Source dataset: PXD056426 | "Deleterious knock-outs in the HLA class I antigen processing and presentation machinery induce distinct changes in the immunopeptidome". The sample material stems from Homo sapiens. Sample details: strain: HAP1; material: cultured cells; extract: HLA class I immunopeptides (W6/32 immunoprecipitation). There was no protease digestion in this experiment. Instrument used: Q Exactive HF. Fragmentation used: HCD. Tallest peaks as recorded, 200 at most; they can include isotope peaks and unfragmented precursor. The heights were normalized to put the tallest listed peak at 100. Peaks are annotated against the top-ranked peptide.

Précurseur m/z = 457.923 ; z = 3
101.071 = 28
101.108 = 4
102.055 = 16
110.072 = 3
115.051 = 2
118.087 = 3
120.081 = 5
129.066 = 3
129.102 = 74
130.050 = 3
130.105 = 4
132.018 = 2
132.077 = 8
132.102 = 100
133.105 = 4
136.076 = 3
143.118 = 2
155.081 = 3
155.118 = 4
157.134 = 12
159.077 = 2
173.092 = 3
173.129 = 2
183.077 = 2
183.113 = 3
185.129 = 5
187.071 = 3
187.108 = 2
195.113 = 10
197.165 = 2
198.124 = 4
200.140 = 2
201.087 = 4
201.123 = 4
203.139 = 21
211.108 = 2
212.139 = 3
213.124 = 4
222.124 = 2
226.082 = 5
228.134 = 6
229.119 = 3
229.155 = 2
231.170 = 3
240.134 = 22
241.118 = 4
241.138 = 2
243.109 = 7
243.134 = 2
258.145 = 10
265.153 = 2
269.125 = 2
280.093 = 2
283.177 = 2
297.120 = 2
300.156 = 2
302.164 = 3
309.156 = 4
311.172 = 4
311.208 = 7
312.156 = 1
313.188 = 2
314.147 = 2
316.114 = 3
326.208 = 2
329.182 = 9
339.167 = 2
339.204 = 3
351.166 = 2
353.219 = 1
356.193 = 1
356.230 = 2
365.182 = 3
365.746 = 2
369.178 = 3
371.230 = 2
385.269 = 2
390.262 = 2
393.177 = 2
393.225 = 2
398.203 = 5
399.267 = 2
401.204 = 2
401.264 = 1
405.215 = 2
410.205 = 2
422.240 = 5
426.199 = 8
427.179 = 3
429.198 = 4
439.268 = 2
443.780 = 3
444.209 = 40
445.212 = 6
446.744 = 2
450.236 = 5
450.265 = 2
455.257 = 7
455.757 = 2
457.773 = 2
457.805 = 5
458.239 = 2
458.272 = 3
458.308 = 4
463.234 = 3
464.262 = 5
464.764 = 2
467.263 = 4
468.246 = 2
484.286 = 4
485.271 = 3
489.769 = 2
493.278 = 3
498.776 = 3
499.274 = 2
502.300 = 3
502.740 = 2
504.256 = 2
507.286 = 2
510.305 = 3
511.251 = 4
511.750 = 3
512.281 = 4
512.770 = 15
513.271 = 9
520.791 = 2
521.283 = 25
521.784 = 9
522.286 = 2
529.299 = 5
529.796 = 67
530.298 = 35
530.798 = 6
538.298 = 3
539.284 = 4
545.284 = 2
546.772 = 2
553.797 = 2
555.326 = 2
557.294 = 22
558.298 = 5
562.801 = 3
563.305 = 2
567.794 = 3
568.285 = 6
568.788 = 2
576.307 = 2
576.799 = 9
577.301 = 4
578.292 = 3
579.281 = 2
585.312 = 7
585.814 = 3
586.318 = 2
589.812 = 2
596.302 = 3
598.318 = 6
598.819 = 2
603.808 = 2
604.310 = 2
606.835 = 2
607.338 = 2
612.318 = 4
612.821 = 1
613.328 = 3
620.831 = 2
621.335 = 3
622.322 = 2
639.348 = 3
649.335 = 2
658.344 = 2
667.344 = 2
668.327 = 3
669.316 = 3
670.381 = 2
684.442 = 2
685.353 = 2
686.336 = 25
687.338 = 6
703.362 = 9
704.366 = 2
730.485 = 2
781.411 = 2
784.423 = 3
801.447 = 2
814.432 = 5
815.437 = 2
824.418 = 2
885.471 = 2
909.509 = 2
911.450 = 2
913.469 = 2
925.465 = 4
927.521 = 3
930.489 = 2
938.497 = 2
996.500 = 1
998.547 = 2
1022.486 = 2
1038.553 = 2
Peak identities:
Imm-Q 101.071
a1 101.108
Imm-E 102.055
y1 132.102
y1 isotope 133.105
int AD-CO 159.077
int EA-CO 173.092
int EA-H2O 183.077
y2-H2O 185.129
int AD 187.071
int LN-CO 200.140
int EA 201.087
int DI-CO 201.123
y2 203.139
int LN 228.134
int DI 229.119
b2-H2O 240.134
b2-NH3 241.118
b2-H2O isotope 241.138
int NQ 243.109
int IE 243.134
b2 258.145
int ADI 300.156
b3-H2O 311.172
b3-NH3 312.156
y3-H2O 313.188
int NQA 314.147
int EAD 316.114
b3 329.182
int IEK-H2O 353.219
int LNQ 356.193
int KLN 356.230
int IEK 371.230
b4-H2O 426.199
b4-NH3 427.179
int EADI 429.198
b4 444.209
b4 isotope 445.212
b8-H2O++ 455.257
b8-H2O++ isotope 455.757
b8++ 464.262
b8++ isotope 464.764
int KLNQ 484.286
int EKLN 485.271
b9-H2O++ 512.281
b9-NH3++ 512.770
b9-NH3++ isotope 513.271
b9++ 521.283
b9++ isotope 521.784
b9++ 2nd isotope 522.286
a5 529.299
b5-H2O 539.284
b5 557.294
b5 isotope 558.298
b10-H2O++ 576.307
b10-NH3++ 576.799
b10-NH3++ isotope 577.301
b10++ 585.312
b10++ isotope 585.814
b10++ 2nd isotope 586.318
b11-NH3++ 612.318
b11-NH3++ isotope 612.821
b11++ 620.831
a6 658.344
b6-H2O 668.327
b6-NH3 669.316
b6 686.336
b6 isotope 687.338
b7 814.432
b7 isotope 815.437
b8-H2O 909.509
b8 927.521
Plausible peptides:
#1 KEADIEKLNQAL	high
PTMs: none
Molecular formula: C59H102N16O21
Monoisotopic mass: 1370.7405 Da
Cleavages seen: 10 of 11
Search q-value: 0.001
From protein: Sperm-associated antigen 5 (SPAG5, Q96R06)
Precursor neutral mass: 1370.747 Da